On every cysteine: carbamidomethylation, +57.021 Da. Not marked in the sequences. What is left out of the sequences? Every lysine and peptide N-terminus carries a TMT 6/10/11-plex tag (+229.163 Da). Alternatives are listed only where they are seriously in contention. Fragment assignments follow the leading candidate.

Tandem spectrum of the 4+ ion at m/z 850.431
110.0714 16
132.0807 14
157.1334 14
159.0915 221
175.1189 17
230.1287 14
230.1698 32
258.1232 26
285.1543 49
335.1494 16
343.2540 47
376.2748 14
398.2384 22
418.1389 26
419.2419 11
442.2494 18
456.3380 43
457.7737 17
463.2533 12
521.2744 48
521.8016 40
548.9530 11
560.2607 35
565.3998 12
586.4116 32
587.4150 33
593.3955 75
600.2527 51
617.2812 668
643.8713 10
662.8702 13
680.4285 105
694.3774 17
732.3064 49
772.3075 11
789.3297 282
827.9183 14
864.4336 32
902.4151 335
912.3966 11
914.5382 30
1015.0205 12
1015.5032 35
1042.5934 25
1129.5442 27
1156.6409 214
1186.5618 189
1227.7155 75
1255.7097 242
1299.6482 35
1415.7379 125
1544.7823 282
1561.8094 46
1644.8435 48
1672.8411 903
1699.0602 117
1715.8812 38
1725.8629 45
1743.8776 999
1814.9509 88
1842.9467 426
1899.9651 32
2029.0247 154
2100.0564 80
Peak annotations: 175.1189: y1; 335.1494: y2; 560.2607: y4; 617.2812: y5; 732.3064: y6; 789.3297: y7; 902.4151: y8; 1015.5032: y9; 1129.5442: y10; 1186.5618: y11; 1299.6482: y12; 343.2540: b1; 456.3380: b2; 593.3955: b3; 680.4285: b4; 914.5382: b6; 457.7737: b6^2; 1042.5934: b7; 521.8016: b7^2; 1156.6409: b8; 1255.7097: b9; 419.2419: b9^3; 1415.7379: b10; 1544.7823: b11; 1672.8411: b12; 1743.8776: b13; 1842.9467: b14; 2029.0247: b15; 1015.0205: b15^2; 2100.0564: b16; 600.2527: y5-NH3; 772.3075: y7-NH3; 827.9183: b12-H2O^2; 1725.8629: b13-H2O; 565.3998: a3; 1227.7155: a9; 1644.8435: a12; 1715.8812: a13; 1814.9509: a14; 230.1287: int. WA-CO; 258.1232: int. WA; 285.1543: int. LGN; 398.2384: int. LGNI; 418.1389: int. CEQ; 110.0714: imm(H); 159.0915: imm(W); 230.1698: intact tag
Ranked matches:
1. LLHSPHQNVCEQAVWALGNIIGDGPQCR (prob. 0.99)
PTMs: only the fixed ones; Formula: C144[13C]4H233N44[15N]O43S2; Monoisotopic mass: 3397.6975 Da; Matched intensity: 93%; From protein: Importin subunit alpha-3 (KPNA4, O00629); Species: Homo sapiens; Observed mass: 3397.695 Da

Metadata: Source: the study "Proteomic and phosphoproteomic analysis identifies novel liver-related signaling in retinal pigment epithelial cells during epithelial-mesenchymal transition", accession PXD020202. The sample originates from Homo sapiens. Experimental condition: strain: hiPSC-derived retinal pigment epithelium (from IMR-90 fibroblast iPSCs); material: cells. enzyme=trypsin. Instrument used: Q Exactive. Where isotope peaks gave a fragment's charge, it was converted to its singly charged m/z.